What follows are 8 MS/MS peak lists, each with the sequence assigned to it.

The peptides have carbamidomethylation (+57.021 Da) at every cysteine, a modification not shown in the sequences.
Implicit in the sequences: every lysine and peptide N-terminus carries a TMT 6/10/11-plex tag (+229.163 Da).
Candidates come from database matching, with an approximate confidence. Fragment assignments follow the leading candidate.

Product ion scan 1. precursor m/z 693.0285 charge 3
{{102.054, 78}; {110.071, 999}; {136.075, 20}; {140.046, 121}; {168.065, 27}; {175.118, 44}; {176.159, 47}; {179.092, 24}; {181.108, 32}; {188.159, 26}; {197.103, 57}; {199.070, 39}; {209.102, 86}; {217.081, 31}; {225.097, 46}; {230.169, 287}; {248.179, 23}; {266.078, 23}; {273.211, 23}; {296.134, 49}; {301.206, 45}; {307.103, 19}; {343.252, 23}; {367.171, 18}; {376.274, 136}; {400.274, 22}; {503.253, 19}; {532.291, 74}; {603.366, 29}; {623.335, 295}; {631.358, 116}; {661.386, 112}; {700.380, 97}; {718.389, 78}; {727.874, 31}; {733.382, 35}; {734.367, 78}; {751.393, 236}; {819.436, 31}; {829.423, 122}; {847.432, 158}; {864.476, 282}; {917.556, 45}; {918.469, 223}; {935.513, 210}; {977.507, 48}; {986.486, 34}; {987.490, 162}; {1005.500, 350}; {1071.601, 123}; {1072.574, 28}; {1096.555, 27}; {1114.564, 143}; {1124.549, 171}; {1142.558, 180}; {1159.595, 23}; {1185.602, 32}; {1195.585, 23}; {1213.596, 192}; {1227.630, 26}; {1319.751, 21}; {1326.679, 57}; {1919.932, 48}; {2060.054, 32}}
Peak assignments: Imm-H at 110.071 | b(9) at 1005.500 | y(3) at 623.335 | tag ion at 230.169 | y(5) at 864.476 | y(4) at 751.393 | b(8) at 918.469 | y(6) at 935.513 | b(11) at 1213.596 | b(10) at 1142.558 | b(10)-H2O at 1124.549 | b(9)-H2O at 987.490 | b(7) at 847.432 | a(10) at 1114.564 | y(1) at 376.274 | b(7)-H2O at 829.423 | b(5) at 631.358 | b(6)-H2O at 700.380 | internal-HA at 209.102 | Imm-E at 102.054 | b(6) at 718.389 | y(4)-NH3 at 734.367 | b(4) at 532.291 | internal-SH-CO at 197.103 | b(12) at 1326.679 | internal-ASH at 296.134 | a(9) at 977.507 | internal-SH at 225.097 | b(1) at 301.206 | internal-SE-H2O at 199.070 | y(4)-H2O at 733.382 | a(11) at 1185.602 | internal-HA-CO at 181.108 | b(13)++ at 727.874 | internal-SE at 217.081 | a(7) at 819.436 | a(5) at 603.366 | y(7) at 1072.574 | y(8) at 1159.595 | b(11)-H2O at 1195.585 | a(1) at 273.211 | internal-ASHA at 367.171
Best candidate: ASGSVSEASHALQSCK - 99%

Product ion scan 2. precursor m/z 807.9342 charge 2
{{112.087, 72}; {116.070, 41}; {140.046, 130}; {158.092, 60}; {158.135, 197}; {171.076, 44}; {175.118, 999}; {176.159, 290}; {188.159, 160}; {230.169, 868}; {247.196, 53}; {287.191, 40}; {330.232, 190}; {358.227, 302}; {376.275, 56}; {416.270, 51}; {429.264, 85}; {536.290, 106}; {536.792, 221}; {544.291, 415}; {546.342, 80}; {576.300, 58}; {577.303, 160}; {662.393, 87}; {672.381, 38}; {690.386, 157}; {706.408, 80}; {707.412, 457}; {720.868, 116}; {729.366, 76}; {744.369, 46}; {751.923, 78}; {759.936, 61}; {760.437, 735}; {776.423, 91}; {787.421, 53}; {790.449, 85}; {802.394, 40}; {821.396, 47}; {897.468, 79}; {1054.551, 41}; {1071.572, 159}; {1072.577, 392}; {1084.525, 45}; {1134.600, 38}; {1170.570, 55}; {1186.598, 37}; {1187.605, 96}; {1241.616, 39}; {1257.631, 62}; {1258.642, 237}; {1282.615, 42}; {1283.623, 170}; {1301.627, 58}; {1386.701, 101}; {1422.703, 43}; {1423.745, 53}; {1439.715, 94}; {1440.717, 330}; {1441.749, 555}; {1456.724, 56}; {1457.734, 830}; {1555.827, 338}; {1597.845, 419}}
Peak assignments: y(1) at 175.118 | tag ion at 230.169 | b(3) at 544.291 | b(1) at 358.227 | a(1) at 330.232 | y(6) at 1071.572 | y(6)++ at 536.290 | b(2) at 429.264 | Imm-R-NH3 at 112.087 | y(8) at 1257.631 | y(1)-NH3 at 158.092 | b(5) at 821.396 | y(6)-NH3 at 1054.551 | y(7) at 1186.598
Best candidate: QADYNKFDR - 98%

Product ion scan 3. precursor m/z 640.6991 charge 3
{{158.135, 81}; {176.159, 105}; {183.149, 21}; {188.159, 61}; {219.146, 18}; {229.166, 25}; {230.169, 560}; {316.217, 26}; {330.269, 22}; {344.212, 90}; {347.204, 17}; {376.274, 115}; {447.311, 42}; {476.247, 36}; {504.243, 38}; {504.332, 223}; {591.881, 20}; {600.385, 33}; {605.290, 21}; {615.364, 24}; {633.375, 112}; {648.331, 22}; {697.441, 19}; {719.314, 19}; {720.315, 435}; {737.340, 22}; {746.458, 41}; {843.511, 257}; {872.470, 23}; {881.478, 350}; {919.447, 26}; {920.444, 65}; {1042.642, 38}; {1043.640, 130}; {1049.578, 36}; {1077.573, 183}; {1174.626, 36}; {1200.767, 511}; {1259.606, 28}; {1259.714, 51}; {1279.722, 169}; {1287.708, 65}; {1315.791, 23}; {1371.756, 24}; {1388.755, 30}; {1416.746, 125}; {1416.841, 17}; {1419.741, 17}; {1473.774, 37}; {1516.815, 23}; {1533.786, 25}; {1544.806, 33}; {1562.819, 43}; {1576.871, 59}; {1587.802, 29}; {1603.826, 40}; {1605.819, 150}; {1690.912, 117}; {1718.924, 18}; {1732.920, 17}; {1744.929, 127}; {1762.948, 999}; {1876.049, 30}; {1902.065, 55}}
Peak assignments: tag ion at 230.169 | y(7) at 1200.767 | b(4) at 720.315 | y(6) at 843.511 | y(3) at 504.332 | b(5) at 1077.573 | b(8) at 1416.746 | y(1) at 376.274 | y(4) at 633.375 | b(1) at 344.212 | b(7) at 1287.708 | y(10) at 1576.871 | a(7) at 1259.714 | y(2) at 447.311 | y(5) at 746.458 | b(2) at 504.243 | b(9) at 1473.774 | a(5) at 1049.578 | b(6) at 1174.626 | a(2) at 476.247 | b(10) at 1544.806 | a(8) at 1388.755 | a(1) at 316.217 | y(4)-H2O at 615.364 | y(8) at 1315.791 | a(10) at 1516.815 | b(3) at 605.290 | y(7)-H2O++ at 591.881 | internal-KPLE at 697.441 | y(9) at 1416.841
Best candidate: NCTDKPLEGAK - 99%

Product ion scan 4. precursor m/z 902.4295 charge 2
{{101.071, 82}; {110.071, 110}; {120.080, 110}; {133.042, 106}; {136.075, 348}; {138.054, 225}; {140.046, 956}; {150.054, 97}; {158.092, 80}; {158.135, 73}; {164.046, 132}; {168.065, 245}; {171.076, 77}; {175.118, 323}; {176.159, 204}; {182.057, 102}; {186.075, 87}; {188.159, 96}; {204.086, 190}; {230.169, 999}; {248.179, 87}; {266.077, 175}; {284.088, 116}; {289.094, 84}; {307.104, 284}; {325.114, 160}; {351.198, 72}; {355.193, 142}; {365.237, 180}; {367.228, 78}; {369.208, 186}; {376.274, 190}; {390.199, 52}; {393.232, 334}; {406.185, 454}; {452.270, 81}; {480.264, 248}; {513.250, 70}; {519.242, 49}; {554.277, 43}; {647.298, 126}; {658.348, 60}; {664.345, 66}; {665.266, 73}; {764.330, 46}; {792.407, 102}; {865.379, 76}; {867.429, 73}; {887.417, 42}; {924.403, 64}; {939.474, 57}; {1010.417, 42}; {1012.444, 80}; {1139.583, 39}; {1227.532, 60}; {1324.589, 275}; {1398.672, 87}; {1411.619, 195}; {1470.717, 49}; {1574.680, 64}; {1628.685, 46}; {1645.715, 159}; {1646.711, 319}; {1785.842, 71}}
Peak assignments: tag ion at 230.169 | y(3) at 406.185 | Imm-Y at 136.075 | b(1) at 393.232 | y(1) at 175.118 | y(12) at 1324.589 | b(2) at 480.264 | y(13) at 1411.619 | a(1) at 365.237 | Imm-F at 120.080 | Imm-C(cam) at 133.042 | b(5) at 792.407 | b(11) at 1398.672 | Imm-Q at 101.071 | a(2) at 452.270 | y(1)-NH3 at 158.092 | y(9) at 1012.444 | y(8) at 865.379 | y(6) at 665.266 | b(4) at 664.345 | y(11) at 1227.532 | b(6) at 939.474 | y(7) at 764.330 | b(8) at 1139.583
Best candidate: YSPSQFTVSGDCAR - 99%

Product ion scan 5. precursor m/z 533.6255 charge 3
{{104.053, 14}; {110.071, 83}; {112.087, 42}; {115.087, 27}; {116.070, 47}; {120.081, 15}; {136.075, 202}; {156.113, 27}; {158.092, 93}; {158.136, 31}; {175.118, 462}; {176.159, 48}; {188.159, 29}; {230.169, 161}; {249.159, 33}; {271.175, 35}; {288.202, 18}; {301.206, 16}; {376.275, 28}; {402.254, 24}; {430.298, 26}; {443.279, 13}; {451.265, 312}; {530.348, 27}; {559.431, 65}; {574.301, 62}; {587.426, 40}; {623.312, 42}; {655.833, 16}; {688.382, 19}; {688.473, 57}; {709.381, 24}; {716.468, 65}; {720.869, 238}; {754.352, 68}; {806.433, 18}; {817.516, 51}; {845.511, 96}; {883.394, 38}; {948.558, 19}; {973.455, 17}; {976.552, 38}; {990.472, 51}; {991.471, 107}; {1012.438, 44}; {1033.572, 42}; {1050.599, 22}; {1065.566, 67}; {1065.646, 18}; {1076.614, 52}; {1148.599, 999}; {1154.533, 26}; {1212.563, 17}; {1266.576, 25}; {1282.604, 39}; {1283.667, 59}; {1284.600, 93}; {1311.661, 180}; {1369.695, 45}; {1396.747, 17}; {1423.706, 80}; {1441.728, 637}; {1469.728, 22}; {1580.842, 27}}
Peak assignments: b(6) at 1148.599 | y(1) at 175.118 | y(3) at 451.265 | Imm-Y at 136.075 | b(7) at 1311.661 | tag ion at 230.169 | b(3) at 845.511 | y(1)-NH3 at 158.092 | y(6) at 754.352 | a(1) at 559.431 | b(2) at 716.468 | a(7) at 1283.667 | a(2) at 688.473 | a(3) at 817.516 | y(8) at 1012.438 | b(5) at 1033.572 | Imm-R-NH3 at 112.087 | y(5) at 623.312 | b(1) at 587.426 | y(7) at 883.394 | b(4) at 976.552 | y(2)-NH3 at 271.175 | a(4) at 948.558 | y(2) at 288.202 | Imm-M at 104.053
Best candidate: KEEMGDYIR - 99%

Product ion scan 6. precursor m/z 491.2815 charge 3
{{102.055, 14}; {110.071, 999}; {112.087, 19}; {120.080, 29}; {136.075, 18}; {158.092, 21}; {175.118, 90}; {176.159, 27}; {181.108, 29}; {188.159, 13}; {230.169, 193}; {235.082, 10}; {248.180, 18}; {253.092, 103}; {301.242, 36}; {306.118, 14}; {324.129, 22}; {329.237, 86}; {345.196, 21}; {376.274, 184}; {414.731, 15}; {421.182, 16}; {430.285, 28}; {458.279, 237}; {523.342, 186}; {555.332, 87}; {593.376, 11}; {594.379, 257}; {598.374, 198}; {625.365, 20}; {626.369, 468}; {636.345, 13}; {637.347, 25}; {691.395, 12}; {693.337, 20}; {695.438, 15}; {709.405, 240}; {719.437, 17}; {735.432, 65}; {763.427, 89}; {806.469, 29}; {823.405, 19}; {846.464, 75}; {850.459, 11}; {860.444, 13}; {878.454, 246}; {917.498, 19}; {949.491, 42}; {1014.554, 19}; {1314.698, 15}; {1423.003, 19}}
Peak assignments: Imm-H at 110.071 | b(4) at 626.369 | y(3) at 594.379 | b(6) at 878.454 | y(4) at 709.405 | b(2) at 458.279 | a(4) at 598.374 | tag ion at 230.169 | y(2) at 523.342 | y(1) at 376.274 | internal-HD at 253.092 | b(5) at 763.427 | b(3) at 555.332 | b(1) at 329.237 | y(5) at 846.464 | a(5) at 735.432 | b(7) at 949.491 | a(1) at 301.242 | Imm-F at 120.080 | a(2) at 430.285 | internal-AHD at 324.129 | y(6) at 917.498 | y(7) at 1014.554 | internal-PAHD at 421.182 | y(5)-H2O++ at 414.731 | Imm-E at 102.055 | b(6)-H2O at 860.444 | y(4)-H2O at 691.395 | a(6) at 850.459
Best candidate: VEPAHDAFK - 99%

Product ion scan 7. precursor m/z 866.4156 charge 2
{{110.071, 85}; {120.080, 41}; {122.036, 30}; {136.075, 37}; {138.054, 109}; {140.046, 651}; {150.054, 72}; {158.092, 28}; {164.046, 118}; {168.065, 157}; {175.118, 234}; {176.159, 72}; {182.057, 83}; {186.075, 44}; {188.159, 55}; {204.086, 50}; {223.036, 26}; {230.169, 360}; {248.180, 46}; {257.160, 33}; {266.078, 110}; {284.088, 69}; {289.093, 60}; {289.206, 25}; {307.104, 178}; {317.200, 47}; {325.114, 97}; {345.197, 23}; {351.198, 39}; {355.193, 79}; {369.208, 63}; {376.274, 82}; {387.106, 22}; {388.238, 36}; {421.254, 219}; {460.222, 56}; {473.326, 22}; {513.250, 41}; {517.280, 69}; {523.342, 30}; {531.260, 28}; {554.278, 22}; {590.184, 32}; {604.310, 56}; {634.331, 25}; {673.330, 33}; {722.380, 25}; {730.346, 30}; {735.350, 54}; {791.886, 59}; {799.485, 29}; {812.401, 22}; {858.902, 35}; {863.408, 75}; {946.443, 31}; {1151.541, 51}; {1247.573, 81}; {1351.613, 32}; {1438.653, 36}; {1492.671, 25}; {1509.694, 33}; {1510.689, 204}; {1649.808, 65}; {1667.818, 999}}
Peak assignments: tag ion at 230.169 | y(1) at 175.118 | y(3) at 421.254 | b(10)-CH4SO at 1247.573 | b(6) at 863.408 | b(3) at 517.280 | b(4) at 604.310 | b(5) at 735.350 | y(10)-CH4SO at 1151.541 | b(1) at 317.200 | Imm-F at 120.080 | b(2) at 388.238 | y(2)-NH3 at 257.160 | b(7)-CH4SO at 946.443 | y(1)-NH3 at 158.092 | y(6) at 722.380 | a(1) at 289.206
Best candidate: SAESMQM[Oxidation]SVDFVR - 99%

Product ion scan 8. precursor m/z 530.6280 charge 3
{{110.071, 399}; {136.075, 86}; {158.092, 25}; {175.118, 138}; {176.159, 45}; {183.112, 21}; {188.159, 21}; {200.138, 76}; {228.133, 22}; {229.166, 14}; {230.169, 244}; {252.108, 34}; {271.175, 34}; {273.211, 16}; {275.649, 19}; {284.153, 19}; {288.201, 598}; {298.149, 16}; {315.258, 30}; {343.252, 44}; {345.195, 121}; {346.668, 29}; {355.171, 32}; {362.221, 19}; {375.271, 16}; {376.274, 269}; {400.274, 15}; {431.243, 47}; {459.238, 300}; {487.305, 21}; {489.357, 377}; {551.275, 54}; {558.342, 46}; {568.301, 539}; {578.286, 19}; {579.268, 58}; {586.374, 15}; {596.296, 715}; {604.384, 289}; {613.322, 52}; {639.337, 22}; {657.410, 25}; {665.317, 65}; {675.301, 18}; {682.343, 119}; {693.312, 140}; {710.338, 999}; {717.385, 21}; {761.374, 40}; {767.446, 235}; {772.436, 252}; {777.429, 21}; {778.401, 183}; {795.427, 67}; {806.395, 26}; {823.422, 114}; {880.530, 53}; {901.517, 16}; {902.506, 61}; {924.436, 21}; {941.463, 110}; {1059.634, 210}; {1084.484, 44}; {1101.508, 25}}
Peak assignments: b(4) at 710.338 | b(3) at 596.296 | a(3) at 568.301 | Imm-H at 110.071 | y(2) at 489.357 | b(2) at 459.238 | y(3) at 604.384 | y(1) at 376.274 | tag ion at 230.169 | y(4) at 767.446 | b(4)-NH3 at 693.312 | b(1) at 345.195 | a(4) at 682.343 | b(5) at 823.422 | Imm-Y at 136.075 | internal-NL-CO at 200.138 | a(5) at 795.427 | b(3)-NH3 at 579.268 | y(5) at 880.530 | a(2) at 431.243 | b(7)-NH3 at 1084.484 | internal-NH at 252.108 | b(4)-H2O++ at 346.668 | b(5)-NH3 at 806.395 | b(7) at 1101.508 | internal-NL at 228.133 | b(3)-H2O at 578.286 | y(3)-H2O at 586.374
Best candidate: DNHNLYDLK - 99%

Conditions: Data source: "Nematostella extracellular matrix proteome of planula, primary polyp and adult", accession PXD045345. Taxonomy: Nematostella vectensis. The peptides come from proteins digested with trypsin. Mass spectrometer: Q Exactive.